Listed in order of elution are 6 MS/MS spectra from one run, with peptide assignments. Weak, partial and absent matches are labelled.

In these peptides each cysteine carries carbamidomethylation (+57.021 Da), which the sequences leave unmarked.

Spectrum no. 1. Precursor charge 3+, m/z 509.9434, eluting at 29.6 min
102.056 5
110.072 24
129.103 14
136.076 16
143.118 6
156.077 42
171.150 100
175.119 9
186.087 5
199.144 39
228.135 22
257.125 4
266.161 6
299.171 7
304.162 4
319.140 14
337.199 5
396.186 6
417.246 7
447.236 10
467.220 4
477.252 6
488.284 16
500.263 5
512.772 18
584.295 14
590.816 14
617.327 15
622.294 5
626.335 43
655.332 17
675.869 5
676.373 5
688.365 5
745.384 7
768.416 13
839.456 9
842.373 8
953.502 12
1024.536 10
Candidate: not identified

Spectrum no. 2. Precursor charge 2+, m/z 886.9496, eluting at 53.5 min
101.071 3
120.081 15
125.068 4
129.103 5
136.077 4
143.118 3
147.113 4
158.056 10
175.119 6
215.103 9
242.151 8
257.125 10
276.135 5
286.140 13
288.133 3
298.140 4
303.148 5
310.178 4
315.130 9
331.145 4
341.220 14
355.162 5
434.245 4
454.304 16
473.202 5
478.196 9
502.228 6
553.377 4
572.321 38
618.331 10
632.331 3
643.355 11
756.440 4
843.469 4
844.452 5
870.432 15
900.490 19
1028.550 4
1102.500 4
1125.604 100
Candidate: VDASFQPQGSLAPTAQR [99%]
Theoretical neutral mass: 1771.8853 Da | Share of listed intensity explained: 62% | Taxon: Homo sapiens | Stretches of unproven order: V1-D2, S4-Q6, P13-Q16
Ions assigned: y1 (175.119), y5 (572.321), y6 (643.355), y7 (756.440), y8 (843.469), y9 (900.490), y10 (1028.550), y11 (1125.604), b2 (215.103), b3 (286.140), y12-H2O 2+ (618.331), b4-H2O (355.162), b5-H2O (502.228), internal FQ (276.135), imm. Q (101.071), imm. F (120.081)

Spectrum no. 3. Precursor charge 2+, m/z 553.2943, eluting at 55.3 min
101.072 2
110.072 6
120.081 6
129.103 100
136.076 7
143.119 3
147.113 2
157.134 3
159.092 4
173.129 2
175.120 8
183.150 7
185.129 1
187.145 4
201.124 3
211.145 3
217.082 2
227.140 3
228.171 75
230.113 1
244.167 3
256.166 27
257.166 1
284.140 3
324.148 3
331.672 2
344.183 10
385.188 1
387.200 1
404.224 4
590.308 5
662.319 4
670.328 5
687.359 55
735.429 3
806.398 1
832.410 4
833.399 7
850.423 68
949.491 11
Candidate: no peptide assigned

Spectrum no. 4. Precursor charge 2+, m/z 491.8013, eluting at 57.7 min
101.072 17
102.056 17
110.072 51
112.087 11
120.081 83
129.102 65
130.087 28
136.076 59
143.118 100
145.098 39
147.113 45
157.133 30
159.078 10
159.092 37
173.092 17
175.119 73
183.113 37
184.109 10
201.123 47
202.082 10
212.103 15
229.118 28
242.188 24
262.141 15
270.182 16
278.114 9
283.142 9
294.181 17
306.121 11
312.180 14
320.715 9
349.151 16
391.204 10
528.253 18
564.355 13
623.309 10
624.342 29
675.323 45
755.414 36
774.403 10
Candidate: no confident match

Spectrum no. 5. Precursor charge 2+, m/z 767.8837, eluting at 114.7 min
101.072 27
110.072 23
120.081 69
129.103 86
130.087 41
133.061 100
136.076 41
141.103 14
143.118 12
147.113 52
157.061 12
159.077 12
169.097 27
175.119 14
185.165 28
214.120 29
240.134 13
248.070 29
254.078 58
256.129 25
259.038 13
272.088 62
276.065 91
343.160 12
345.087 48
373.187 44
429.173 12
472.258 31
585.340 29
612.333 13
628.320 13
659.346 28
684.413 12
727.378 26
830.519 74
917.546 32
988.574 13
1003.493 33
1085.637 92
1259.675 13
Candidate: DCSSPASPFQVLVK [90%]
Theoretical neutral mass: 1533.7497 Da | Share of listed intensity explained: 57% | Taxon: Homo sapiens | Stretches of unproven order: D1-C2, P8-V13
Ions assigned: y1 (147.113), y7 (830.519), y8 (917.546), y9 (988.574), y10 (1085.637), b2 (276.065), y1-H2O (129.103), y1-NH3 (130.087), b3-H2O (345.087), a2 (248.070), internal SPA (256.129), internal SSPA (343.160), internal PFQ (373.187), internal PFQV (472.258), internal PFQVL (585.340), internal PFQVLV (684.413), imm. Q (101.072), imm. F (120.081)

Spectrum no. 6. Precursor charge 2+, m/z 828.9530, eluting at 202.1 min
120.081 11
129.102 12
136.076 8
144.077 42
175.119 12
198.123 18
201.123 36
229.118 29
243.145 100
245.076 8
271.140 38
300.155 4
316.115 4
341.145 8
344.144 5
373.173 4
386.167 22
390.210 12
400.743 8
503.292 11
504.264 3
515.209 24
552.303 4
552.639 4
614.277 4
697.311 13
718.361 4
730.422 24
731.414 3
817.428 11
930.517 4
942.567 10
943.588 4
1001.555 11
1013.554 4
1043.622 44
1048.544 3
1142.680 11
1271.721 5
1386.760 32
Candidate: unidentified

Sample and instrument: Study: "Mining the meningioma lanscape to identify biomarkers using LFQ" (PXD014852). The sample was obtained from Homo sapiens. Recorded for this sample: material: brain tumor tissue; clinical group: meningioma. Enzyme: trypsin. Mass spectrometer Q Exactive, fragmentation HCD.